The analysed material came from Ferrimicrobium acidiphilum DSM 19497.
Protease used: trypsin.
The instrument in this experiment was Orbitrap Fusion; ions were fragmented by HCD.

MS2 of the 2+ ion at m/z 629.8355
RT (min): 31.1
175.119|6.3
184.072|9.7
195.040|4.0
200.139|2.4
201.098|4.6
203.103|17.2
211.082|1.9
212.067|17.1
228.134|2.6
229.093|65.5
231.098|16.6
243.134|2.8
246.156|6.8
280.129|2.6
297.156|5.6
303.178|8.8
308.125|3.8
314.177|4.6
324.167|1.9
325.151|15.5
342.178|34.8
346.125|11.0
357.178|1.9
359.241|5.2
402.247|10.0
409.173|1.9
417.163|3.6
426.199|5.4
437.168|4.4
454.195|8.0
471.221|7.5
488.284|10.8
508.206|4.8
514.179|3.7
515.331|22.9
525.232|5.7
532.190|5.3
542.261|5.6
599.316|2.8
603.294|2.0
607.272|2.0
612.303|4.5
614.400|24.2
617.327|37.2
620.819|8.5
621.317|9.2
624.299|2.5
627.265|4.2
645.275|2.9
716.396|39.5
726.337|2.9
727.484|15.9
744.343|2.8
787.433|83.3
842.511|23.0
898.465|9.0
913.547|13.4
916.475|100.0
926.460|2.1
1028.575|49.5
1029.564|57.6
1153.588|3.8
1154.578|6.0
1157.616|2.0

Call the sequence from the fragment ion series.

The precursor ion at m/z 629.8355 carries charge 2+, so its neutral mass is 1257.656 Da.

y ions read from the C-terminal end; the starting point is water plus a proton (19.018):
y1 175.119: +156.101 = R
y2 246.156: +71.037 = A
y3 303.178: +57.022 = G
y4 402.247: +99.069 = V
y5 515.331: +113.084 = L/I
y6 614.400: +99.069 = V
y7 727.484: +113.084 = L/I
y8 842.511: +115.027 = D
y9 913.547: +71.036 = A
y10 1028.575: +115.028 = D
y11 1157.616: +129.041 = E
MH+ - last y ion: 101.05 = T

b ions, from the N-terminus, starting at a proton (1.007):
b2 231.098: +230.091 = a gap that may be E + T, or M + V (this step gives no order)
b3 346.125: +115.027 = D
b4 417.163: +71.038 = A
b5 532.190: +115.027 = D
b6 645.275: +113.085 = L/I
b7 744.343: +99.068 = V

The match is TEDADLVIVGAR (calculated mass 1257.656 Da). Telling L from I takes more than these masses.

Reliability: 99%
Identified fragments: y10 1028.575; y6 614.400; y8 842.511; y5 515.331; a2 203.103; b2 231.098; y7 727.484; y9 913.547; b3 346.125; y4 402.247; y3 303.178; y2 246.156; y1 175.119; b5 532.190; b6-H2O 627.265; b5-H2O 514.179; b4 417.163; b7-H2O 726.337; b6 645.275; b7 744.343; int. VGA 228.134; y11 1157.616
Probably co-isolated: NNLEAVEEIAR, charge 2, m/z 629.33; its peaks: b2 229.093; b3 342.178; y3 359.241; b4 471.221; y4 488.284; b5 542.261; y5 617.327; y6 716.396; y7 787.433; y8 916.475; y9 1029.564